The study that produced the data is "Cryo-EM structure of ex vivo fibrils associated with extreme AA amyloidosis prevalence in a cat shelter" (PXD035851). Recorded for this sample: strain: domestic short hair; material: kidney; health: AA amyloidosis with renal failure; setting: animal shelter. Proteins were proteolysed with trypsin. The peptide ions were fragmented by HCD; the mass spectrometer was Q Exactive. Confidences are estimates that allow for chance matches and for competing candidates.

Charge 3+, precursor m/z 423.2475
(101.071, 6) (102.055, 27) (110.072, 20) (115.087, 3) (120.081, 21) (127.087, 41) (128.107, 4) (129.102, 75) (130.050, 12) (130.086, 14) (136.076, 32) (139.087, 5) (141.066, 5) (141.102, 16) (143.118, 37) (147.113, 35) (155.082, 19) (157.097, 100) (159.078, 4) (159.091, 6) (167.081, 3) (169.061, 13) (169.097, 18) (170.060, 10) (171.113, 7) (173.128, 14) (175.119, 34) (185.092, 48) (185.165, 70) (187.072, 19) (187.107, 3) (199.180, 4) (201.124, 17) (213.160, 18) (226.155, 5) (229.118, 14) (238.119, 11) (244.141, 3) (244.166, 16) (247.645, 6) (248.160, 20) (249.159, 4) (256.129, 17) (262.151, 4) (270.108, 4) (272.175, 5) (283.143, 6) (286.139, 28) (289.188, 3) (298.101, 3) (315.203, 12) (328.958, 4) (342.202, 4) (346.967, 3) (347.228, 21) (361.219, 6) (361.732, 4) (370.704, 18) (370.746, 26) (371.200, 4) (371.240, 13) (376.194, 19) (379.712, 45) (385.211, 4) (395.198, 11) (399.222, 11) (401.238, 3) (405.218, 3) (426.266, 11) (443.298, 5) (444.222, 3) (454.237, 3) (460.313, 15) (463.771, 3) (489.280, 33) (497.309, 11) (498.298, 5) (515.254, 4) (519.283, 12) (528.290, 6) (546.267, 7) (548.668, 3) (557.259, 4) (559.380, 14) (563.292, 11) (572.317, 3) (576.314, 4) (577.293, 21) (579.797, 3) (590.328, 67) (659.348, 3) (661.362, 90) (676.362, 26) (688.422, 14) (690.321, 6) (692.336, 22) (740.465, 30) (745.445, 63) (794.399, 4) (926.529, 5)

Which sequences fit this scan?
IVEGEPSLKAPK
Conf.: 99%

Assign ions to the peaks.
immonium E 102.055; y1-H2O 129.102; y1-NH3 130.086; y1 147.113; a2 185.165; b2 213.160; y2-H2O 226.155; y2 244.166; y3 315.203; b3 342.202; y7-H2O++ 361.732; b4 399.222; y4 443.298; y9++ 463.771; y10-H2O++ 519.283; y10++ 528.290; y7 740.465; y9 926.529

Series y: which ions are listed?
y1, y2, y3, y4, y7, y9 and y10.

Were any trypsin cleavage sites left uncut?
1: after K9.

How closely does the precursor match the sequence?
Calculation gives m/z 423.2467, hence an error of +1.8 ppm.

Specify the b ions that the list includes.
b2, b3 and b4.